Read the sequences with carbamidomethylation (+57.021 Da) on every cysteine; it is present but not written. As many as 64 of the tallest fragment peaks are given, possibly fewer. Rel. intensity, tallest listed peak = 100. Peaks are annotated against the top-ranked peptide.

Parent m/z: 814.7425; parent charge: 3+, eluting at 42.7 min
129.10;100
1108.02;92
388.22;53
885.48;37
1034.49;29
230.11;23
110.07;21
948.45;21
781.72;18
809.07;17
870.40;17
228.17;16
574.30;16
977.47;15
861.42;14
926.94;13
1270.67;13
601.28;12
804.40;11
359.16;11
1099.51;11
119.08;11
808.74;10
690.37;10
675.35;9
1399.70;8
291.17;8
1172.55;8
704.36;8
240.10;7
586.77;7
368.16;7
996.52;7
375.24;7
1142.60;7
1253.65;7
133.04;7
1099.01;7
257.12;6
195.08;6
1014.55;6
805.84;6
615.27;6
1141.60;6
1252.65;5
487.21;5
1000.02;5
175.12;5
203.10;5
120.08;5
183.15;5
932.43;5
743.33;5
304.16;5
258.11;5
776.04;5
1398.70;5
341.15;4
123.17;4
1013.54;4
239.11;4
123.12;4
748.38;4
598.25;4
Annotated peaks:
y1 175.12
y8 804.40
y9 861.42
y10 948.45
y12^2 586.77
y17^2 870.40
y18^2 926.94
y19^2 977.47
y20^2 1034.49
y21^2 1108.02
y22^3 781.72
b2 228.17
b3 375.24
b11 1270.67
b12^2 704.36
y21-18^2 1099.01
y21-17^2 1099.51
b11-18 1252.65
b11-17 1253.65
precursor-18^3 808.74
precursor-17^3 809.07
internal TT 203.10
internal TH 239.11
imm H 110.07
imm F 120.08
Candidate: VKFNTIETTLTHSSGPASYGGPR and a sodium ion in place of a proton (+21.982 Da), position not fixed by the fragments - probable

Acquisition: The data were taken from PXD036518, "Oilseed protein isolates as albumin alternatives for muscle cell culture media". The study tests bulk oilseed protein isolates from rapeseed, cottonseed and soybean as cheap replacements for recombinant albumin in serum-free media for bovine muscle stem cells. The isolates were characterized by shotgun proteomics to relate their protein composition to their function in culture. The sample: organism: Brassica napus; material: rapeseed protein isolate; extract: alkaline extraction, acid precipitation, soluble at pH 7.2, ultrafiltration 3 kDa. Enzymatic digestion was performed using trypsin. Mass spectrometer Orbitrap Exploris 480, fragmentation HCD.